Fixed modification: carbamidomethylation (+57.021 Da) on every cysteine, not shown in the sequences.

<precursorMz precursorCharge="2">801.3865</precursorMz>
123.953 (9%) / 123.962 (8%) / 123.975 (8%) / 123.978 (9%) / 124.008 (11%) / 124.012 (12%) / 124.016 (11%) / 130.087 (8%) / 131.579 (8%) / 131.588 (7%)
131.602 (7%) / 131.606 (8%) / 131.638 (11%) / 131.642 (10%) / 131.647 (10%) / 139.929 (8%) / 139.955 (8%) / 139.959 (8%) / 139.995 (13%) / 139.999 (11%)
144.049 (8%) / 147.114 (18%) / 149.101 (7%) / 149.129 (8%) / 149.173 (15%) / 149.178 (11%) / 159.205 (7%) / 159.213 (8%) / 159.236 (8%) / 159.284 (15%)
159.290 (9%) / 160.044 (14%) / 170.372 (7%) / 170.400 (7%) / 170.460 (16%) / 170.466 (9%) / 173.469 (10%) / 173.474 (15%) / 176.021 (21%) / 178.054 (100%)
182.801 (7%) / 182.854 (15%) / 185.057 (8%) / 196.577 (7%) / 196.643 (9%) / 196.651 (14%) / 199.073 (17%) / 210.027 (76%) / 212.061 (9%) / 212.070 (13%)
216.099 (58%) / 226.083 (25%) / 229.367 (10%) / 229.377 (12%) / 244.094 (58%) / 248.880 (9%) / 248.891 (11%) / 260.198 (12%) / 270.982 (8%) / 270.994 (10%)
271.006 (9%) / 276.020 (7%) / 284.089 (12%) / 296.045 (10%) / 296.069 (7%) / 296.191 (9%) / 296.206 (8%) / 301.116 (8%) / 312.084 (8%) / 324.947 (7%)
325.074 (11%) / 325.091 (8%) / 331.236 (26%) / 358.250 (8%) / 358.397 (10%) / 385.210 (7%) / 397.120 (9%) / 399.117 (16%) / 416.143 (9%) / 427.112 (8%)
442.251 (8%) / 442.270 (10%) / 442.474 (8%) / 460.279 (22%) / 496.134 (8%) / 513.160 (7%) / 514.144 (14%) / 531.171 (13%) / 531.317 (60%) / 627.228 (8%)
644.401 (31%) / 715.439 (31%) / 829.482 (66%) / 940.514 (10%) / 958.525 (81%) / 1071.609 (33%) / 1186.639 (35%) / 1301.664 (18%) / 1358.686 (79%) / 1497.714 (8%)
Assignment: NEGDDLENAIAEAIK, secure
Elemental formula: C66H108N18O28 | Calculated monoisotopic mass: 1600.7580 Da | Precursor error: +0.3 ppm | Share of listed intensity explained: 47% | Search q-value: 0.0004 | From protein: Silmilar to D-aminoacylase (dan, A0A2C9CA15) | Position in protein: 219-233 | Taxon: Kuenenia stuttgartiensis | Order not shown by the fragments: N1-E2
Ion assignments: y1-NH3 (130.087), y1 (147.114), a2 (216.099), b2-H2O (226.083), b2 (244.094), y2 (260.198), b3-NH3 (284.089), b3 (301.116), y3 (331.236), int AIAE (385.210), b4-NH3 (399.117), b4 (416.143), y4-H2O (442.270), y4 (460.279), b5-H2O (513.160), b5-NH3 (514.144), b5 (531.171), y5 (531.317), b6-NH3 (627.228), y6 (644.401), y7 (715.439), y8 (829.482), y9-H2O (940.514), y9 (958.525), y10 (1071.609), y11 (1186.639), y12 (1301.664), y13 (1358.686)

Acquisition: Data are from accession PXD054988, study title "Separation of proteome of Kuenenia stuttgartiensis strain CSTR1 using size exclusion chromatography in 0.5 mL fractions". Source species: Candidatus Kuenenia stuttgartensis. Sample conditions: run type: fraction series; strain: CSTR1; material: cell extract; extract: size exclusion fraction F18 (0.5 mL); fraction: F18. Digestion enzyme: trypsin. Instrument = Orbitrap Fusion; fragmentation = HCD.